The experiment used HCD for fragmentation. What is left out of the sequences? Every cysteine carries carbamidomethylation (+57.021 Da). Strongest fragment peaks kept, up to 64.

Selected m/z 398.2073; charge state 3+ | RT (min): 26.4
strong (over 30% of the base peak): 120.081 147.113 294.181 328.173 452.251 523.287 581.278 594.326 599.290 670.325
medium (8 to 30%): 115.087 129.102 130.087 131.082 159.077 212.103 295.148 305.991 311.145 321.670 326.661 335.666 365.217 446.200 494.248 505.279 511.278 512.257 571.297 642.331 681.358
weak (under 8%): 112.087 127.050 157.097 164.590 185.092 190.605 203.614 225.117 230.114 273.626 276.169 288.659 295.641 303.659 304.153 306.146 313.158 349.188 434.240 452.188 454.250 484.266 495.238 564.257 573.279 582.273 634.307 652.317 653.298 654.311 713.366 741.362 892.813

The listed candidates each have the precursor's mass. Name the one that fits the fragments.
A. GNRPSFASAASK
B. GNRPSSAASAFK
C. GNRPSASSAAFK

B, sequence GNRPSSAASAFK. Matched b and y ions stand at 6 for A, 15 for B and 11 for C.

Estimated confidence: 0.99
Ions assigned:
* 147.113 = y1
* 294.181 = y2
* 365.217 = y3
* 452.251 = y4
* 523.287 = y5
* 594.326 = y6
* 681.358 = y7
* 511.278 = y10++
* 328.173 = b3
* 164.590 = b3++
* 512.257 = b5
* 599.290 = b6
* 670.325 = b7
* 335.666 = b7++
* 741.362 = b8
* 129.102 = y1-H2O
* 130.087 = y1-NH3
* 276.169 = y2-H2O
* 434.240 = y4-H2O
* 505.279 = y5-H2O
* 288.659 = y6-H2O++
* 311.145 = b3-NH3
* 494.248 = b5-H2O
* 581.278 = b6-H2O
* 652.317 = b7-H2O
* 653.298 = b7-NH3
* 326.661 = b7-H2O++
* 484.266 = a5
* 571.297 = a6
* 642.331 = a7
* 713.366 = a8
* 131.082 = internal SA-CO
* 157.097 = internal PS-CO
* 159.077 = internal SA
* 185.092 = internal PS
* 212.103 = internal SAA-H2O
* 230.114 = internal SAA
* 306.146 = internal SAF
* 112.087 = R-NH3 immonium
* 120.081 = F immonium